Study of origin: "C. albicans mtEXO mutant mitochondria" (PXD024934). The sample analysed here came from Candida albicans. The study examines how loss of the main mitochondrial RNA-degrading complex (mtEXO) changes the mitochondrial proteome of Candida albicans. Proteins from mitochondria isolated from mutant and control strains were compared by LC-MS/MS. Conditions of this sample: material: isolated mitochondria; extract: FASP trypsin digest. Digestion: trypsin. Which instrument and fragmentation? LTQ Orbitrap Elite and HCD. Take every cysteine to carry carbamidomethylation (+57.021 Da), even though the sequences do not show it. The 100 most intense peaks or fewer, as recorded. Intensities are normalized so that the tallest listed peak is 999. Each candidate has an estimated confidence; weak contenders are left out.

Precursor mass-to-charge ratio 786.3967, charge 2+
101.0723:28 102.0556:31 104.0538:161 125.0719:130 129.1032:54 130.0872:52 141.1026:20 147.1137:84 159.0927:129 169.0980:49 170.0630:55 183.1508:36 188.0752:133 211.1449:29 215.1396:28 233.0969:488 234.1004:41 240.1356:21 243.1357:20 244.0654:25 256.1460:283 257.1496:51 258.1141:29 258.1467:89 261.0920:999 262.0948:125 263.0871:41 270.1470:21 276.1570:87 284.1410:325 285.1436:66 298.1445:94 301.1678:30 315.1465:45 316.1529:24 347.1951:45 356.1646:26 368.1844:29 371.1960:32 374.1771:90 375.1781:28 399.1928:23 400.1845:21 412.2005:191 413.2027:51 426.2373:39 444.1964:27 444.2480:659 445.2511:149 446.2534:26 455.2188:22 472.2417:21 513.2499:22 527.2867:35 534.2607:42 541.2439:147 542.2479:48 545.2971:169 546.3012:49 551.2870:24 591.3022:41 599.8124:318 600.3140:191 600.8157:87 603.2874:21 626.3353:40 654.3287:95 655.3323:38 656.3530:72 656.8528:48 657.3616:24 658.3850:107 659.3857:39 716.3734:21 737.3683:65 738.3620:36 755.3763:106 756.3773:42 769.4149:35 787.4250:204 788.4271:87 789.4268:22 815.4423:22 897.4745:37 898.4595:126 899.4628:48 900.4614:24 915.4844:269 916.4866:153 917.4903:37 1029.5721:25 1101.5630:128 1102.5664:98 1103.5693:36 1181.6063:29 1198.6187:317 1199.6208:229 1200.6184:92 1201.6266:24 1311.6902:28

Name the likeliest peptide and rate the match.
MELPWQELTPAEK 0.99

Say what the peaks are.
261.09 b2
444.25 y4
233.10 a2
284.14 internal-PW
599.81 y10++
1198.62 y10
256.15 internal-PW-CO
915.48 y8
1199.62 y10 M+1
600.31 y10++ M+1
412.20 internal-PWQ
545.30 y5
104.05 imm(M)
916.49 y8 M+1
445.25 y4 M+1
541.24 internal-PWQE
159.09 imm(W)
1101.56 y9
898.46 y8-NH3
262.09 b2 M+1
658.39 y6
755.38 internal-PWQELT
1102.57 y9 M+1
654.33 internal-PWQEL
1200.62 y10 M+2
374.18 b3
258.15 y2-H2O
600.82 y10++ M+2
276.16 y2
147.11 y1
656.35 y11++
285.14 internal-PW M+1
129.10 y1-H2O
130.09 y1-NH3
257.15 internal-PW-CO M+1
413.20 internal-PWQ M+1
169.10 internal-PA
546.30 y5 M+1
542.25 internal-PWQE M+1
899.46 y8-NH3 M+1
656.85 y11++ M+1
347.20 y3
315.15 internal-WQ
756.38 internal-PWQELT M+1
591.30 y10-NH3++
234.10 a2 M+1
426.24 y4-H2O
659.39 y6 M+1
655.33 internal-PWQEL M+1
897.47 y8-H2O
917.49 y8 M+2
183.15 internal-LP-CO
1103.57 y9 M+2
527.29 y5-H2O
769.41 y7-H2O
371.20 internal-QEL
102.06 imm(E)
211.14 internal-LP
101.07 imm(Q)
375.18 b3 M+1
215.14 internal-LT
446.25 y4 M+2
356.16 b3-H2O
1201.63 y10 M+3
551.29 y9++
900.46 y8-NH3 M+2
399.19 internal-TPAE
270.15 internal-TPA
472.24 internal-QELT
141.10 internal-PA-CO
243.14 internal-EL

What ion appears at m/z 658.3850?
m/z 658.3850 is assigned as y6, that is, the last 6 residues (LTPAEK), charge 1+.